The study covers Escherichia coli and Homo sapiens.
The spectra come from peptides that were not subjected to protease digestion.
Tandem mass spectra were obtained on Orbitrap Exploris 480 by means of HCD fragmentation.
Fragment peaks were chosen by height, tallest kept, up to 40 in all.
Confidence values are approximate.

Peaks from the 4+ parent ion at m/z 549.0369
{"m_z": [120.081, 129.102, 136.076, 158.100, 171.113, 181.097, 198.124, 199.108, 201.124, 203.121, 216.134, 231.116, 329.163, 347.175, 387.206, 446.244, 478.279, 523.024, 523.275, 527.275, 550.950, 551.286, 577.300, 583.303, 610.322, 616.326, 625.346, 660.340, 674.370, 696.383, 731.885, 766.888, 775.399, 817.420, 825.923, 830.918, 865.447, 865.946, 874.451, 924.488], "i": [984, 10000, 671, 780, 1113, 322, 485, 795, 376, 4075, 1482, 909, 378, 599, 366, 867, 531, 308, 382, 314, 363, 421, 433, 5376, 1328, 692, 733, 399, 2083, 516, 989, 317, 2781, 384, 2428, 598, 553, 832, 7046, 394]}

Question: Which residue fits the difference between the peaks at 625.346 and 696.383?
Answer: With a residue mass of 71.037, alanine (A) matches the gap of 71.037.

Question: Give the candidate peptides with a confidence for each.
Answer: SKMVPTSDKGRFYAFGRVF (99%)

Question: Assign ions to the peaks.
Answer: 120.08 [imm F], 136.08 [imm Y], 198.12 [b2-H2O], 199.11 [b2-NH3], 203.12 [int MV-CO], 216.13 [b2], 231.12 [int MV], 329.16 [b3-H2O], 347.18 [b3], 446.24 [b4], 478.28 [y4], 550.95 [y14+++], 551.29 [y14+++ isotope], 583.30 [y15+++], 610.32 [y10++], 616.33 [y16+++], 625.35 [y5], 674.37 [y11++], 696.38 [y6], 731.89 [y12++], 766.89 [y13-NH3++], 775.40 [y13++], 825.92 [y14++], 865.45 [y15-H2O++], 865.95 [y15-H2O++ isotope], 874.45 [y15++]

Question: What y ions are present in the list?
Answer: y4, y5, y6, y10, y11, y12, y13, y14, y15 and y16.

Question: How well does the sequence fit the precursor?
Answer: -0.7 ppm, based on a calculated m/z of 549.0373.

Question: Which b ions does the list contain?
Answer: b2, b3 and b4.

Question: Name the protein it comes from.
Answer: Elongation factor 2 (EEF2, P13639, Homo sapiens), residues 399 to 417.